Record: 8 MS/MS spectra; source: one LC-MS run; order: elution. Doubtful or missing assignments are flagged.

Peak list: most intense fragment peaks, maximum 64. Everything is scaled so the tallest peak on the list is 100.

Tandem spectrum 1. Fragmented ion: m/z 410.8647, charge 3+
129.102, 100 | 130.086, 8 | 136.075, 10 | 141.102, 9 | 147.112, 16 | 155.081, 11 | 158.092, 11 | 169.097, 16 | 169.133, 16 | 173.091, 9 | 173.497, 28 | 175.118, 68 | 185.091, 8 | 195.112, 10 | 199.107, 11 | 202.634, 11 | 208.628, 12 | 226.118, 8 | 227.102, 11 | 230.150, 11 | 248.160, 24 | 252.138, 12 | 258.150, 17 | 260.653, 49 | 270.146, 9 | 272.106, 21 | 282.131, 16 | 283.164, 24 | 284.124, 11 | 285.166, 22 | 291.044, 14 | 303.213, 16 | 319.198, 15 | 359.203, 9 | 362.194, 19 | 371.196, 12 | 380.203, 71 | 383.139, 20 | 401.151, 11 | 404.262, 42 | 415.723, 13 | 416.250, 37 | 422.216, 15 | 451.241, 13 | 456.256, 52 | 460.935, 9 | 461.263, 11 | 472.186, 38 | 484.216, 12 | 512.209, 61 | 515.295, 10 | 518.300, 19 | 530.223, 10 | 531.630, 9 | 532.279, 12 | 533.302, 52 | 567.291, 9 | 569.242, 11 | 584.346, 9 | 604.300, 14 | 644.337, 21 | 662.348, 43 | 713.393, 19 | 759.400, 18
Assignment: C[Pyro-carbamidomethyl]KEAPEETKR, 75%; none of these, 25%
Assigned peaks: y1-17 = 158.092; y1 = 175.118; y3^2 = 202.634; y4-18^2 = 258.150; b2 = 272.106; y2 = 303.213; y6-18^2 = 371.196; y6^2 = 380.203; b3-18 = 383.139; b3 = 401.151; y3 = 404.262; y7^2 = 415.723; b4 = 472.186; y4-18 = 515.295; y4 = 533.302; b5 = 569.242; y5-18 = 644.337; y5 = 662.348; y6 = 759.400

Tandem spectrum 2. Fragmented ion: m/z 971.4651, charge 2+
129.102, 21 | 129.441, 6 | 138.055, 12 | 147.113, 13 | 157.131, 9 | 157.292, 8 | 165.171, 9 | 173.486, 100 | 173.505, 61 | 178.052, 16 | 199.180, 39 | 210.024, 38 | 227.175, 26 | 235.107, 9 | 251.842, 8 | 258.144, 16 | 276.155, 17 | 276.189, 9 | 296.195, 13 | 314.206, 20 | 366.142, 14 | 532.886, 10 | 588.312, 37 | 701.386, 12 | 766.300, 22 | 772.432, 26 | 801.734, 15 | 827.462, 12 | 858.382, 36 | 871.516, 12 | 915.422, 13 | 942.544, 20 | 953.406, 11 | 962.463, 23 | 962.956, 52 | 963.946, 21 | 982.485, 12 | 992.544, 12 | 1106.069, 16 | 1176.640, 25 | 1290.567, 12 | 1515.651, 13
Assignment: LISLSAQNLVDC[Carbamidomethyl]SNEEK with a sodium ion in place of a proton (+21.982 Da) (unlocalised), 40%; none of these, 60%
Assigned peaks: y1-18 = 129.102; y1 = 147.113; a2 = 199.180; b2 = 227.175; y2-18 = 258.144; y2 = 276.155; b3-18 = 296.195; b3 = 314.206; y6 = 766.300; b8 = 827.462; y15^2 = 858.382; precursor-18^2 = 962.463; precursor-17^2 = 962.956; b11 = 1176.640; y13 = 1515.651

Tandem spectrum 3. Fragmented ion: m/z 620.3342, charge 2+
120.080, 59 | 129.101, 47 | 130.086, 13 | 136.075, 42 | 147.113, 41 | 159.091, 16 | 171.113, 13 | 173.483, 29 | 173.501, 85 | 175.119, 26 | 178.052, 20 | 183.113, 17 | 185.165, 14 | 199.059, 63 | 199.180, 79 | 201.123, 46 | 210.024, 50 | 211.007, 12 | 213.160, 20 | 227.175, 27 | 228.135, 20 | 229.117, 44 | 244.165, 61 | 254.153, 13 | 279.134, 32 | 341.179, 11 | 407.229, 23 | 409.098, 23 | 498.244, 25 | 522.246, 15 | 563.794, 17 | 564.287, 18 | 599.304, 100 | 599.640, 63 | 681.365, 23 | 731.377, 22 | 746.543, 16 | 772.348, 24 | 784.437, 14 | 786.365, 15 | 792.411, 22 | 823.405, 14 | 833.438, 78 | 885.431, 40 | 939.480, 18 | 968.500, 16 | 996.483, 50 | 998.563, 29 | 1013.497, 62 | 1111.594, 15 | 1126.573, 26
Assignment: IIQLLDDYPK with a sodium ion in place of a proton (+21.982 Da); the site is not settled, 90%
Assigned peaks: y1-18 = 129.101; y1-17 = 130.086; imm(Y) = 136.075; y1 = 147.113; a2 = 199.180; b2 = 227.175; y2 = 244.165; y3 = 407.229; y8-18^2 = 498.244; y9^2 = 563.794; y6 = 772.348; b7 = 833.438; y7 = 885.431; y8 = 1013.497; y9 = 1126.573

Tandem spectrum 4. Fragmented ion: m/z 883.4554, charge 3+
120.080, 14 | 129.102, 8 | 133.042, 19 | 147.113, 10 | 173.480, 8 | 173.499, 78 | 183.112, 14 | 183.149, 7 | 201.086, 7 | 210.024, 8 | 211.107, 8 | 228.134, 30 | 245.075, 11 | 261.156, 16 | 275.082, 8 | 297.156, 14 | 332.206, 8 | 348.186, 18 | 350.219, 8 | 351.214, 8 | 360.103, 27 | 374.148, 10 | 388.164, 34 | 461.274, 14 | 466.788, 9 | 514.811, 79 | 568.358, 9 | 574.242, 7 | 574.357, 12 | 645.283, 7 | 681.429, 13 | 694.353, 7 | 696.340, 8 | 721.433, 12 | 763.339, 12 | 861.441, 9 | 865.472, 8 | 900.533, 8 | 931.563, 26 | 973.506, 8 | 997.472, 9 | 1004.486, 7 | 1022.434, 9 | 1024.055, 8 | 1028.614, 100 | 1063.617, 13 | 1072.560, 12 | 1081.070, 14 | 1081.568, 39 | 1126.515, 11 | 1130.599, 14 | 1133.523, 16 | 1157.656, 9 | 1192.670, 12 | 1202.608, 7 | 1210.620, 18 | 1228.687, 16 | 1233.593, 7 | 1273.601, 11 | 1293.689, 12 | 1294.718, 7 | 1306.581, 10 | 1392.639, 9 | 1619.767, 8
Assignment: LNC[Carbamidomethyl]VNTFREN[Deamidated]GIAEPPIFLLSNK selected as M+1, 85%; none of these, 15%
Bonds covered: 16 of 22
Assigned peaks: imm(F) = 120.080; y1-18 = 129.102; imm(C(cam)) = 133.042; y1 = 147.113; int. AE = 201.086; b2-17 = 211.107; b2 = 228.134; int. EN[Deamidated] = 245.075; y2 = 261.156; int. NC[Carbamidomethyl] = 275.082; y3 = 348.186; int. NC[Carbamidomethyl]V = 374.148; b3 = 388.164; y4 = 461.274; y9^2 = 514.811; y5 = 574.357; b11-17^2 = 645.283; y6 = 721.433; y8 = 931.563; y17^2 = 973.506; y18^2 = 1024.055; y9 = 1028.614; y19-17^2 = 1072.560; y19^2 = 1081.070; y19^2 M+1 = 1081.568; y20^2 = 1130.599; y10 = 1157.656; y21^2 = 1210.620; y11 = 1228.687; b11 = 1306.581; b14 = 1619.767

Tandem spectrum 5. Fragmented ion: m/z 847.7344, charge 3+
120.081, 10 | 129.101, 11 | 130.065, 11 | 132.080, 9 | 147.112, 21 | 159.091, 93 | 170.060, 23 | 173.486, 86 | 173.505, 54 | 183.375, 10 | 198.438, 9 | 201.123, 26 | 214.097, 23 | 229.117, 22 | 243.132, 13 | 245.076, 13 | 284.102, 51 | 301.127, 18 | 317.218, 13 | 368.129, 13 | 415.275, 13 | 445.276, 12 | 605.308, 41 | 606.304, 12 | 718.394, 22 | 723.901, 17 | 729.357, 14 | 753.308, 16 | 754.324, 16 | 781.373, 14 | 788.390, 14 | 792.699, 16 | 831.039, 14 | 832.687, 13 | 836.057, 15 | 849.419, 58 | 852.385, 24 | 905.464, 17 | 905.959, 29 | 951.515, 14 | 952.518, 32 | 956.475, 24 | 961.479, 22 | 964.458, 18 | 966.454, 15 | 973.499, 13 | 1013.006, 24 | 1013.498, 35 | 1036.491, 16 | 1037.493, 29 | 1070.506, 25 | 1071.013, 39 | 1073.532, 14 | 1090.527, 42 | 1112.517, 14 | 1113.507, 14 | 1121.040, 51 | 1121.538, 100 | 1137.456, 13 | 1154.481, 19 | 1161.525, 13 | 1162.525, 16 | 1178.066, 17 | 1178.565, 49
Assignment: WNTDNTLGTEIAIEDQIC[Carbamidomethyl]QGLK plus a sodium ion in place of a proton (+21.982 Da), site not determined, 90%
Assigned peaks: y1-18 = 129.101; y1 = 147.112; imm(W) = 159.091; b2-17 = 284.102; b2 = 301.127; y3 = 317.218; y4 = 445.276; y5 = 605.308; y6 = 718.394; y16^2 = 905.464; y16^2 M+1 = 905.959; y8 = 961.479; y18^2 = 1013.006; y19^2 = 1070.506; y19^2 M+1 = 1071.013; y9 = 1090.527; y20-17^2 = 1112.517; y20^2 = 1121.040; y20^2 M+1 = 1121.538; b10-17 = 1137.456; b10 = 1154.481; y21^2 = 1178.066

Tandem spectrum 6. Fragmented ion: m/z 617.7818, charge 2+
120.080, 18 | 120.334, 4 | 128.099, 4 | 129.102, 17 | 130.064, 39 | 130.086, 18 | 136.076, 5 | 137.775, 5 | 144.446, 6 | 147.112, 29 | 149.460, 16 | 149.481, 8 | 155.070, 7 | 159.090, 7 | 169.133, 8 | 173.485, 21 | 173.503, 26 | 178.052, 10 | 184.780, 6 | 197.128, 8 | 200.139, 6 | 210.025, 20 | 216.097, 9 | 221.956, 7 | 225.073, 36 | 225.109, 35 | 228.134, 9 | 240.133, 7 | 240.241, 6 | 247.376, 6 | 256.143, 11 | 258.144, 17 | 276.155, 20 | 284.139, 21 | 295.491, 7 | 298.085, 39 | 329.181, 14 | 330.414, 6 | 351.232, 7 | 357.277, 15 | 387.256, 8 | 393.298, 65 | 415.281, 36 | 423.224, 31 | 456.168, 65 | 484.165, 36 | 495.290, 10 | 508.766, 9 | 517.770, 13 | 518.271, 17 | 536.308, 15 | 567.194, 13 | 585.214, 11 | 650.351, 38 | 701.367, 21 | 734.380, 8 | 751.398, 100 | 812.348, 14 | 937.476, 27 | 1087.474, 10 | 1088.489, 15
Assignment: C[Pyro-carbamidomethyl]GPWTNLFEK, 75%; none of these, 25%
Assigned peaks: imm(F) = 120.080; y1-18 = 129.102; y1-17 = 130.086; y1 = 147.112; imm(W) = 159.090; int. NL-28 = 200.139; int. TN = 216.097; int. NL = 228.134; int. PW-28 = 256.143; y2-18 = 258.144; y2 = 276.155; int. PW = 284.139; b3 = 298.085; int. TNL = 329.181; y3 = 423.224; a4 = 456.168; b4 = 484.165; y8-18^2 = 508.766; y8^2 = 517.770; y4 = 536.308; b5 = 585.214; y5 = 650.351; y6-17 = 734.380; y6 = 751.398; y7 = 937.476

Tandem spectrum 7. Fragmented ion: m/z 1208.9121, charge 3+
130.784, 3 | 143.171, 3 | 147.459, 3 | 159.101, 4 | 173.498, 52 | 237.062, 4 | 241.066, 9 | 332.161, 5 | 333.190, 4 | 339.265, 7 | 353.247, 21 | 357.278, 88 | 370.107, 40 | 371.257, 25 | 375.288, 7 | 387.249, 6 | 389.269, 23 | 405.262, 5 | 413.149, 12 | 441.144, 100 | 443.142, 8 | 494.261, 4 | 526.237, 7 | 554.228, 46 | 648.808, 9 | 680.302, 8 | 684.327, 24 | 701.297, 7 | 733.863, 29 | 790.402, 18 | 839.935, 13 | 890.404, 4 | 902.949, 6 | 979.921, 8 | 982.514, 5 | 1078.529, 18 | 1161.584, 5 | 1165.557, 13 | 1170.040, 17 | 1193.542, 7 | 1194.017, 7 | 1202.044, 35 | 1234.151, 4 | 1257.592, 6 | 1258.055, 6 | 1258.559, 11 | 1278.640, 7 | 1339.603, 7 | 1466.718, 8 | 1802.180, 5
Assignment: ASVDGDSRHLLSEVEHEVSPGPMNIQFDSSDLR selected as M+1, 30%; none of these, 70%
Assigned peaks: b13^2 = 684.327; b14^2 = 733.863; y21^2 = 1193.542; b14 = 1466.718

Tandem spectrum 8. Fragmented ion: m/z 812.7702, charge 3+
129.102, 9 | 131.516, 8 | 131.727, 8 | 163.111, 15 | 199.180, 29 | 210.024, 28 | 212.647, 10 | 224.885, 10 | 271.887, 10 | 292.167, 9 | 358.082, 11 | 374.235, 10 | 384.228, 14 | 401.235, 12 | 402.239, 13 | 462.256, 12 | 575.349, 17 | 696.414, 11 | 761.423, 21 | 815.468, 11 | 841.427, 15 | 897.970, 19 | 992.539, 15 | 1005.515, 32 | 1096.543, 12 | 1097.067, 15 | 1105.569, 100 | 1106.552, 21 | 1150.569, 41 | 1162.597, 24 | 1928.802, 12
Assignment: IISLSQLLQEDSLNVADLSSLR, carrying a sodium ion in place of a proton (+21.982 Da) at an undetermined site, 40%; none of these, 60%
Assigned peaks: a2 = 199.180; y5 = 575.349; y7 = 761.423; y15^2 = 841.427; y16^2 = 897.970; y18^2 = 1005.515; y20-17^2 = 1097.067; y20^2 = 1105.569

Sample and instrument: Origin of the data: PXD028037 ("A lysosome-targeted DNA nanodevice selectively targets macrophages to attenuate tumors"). The sample under study is from Mus musculus. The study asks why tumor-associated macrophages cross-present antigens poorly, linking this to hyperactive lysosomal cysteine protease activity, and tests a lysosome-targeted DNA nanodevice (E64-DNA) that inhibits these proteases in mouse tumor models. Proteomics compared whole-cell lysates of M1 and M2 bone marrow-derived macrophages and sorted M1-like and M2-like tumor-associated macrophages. Cells lysed in 4% sodium deoxycholate, reduced with DTT, alkylated with iodoacetamide, trypsin digested overnight, SDC removed by TFA precipitation, desalted on Oasis HLB µElution plate; LC-MS/MS on Orbitrap Fusion Lumos. The proteins underwent trypsin digestion. Acquired on Orbitrap Fusion Lumos with HCD.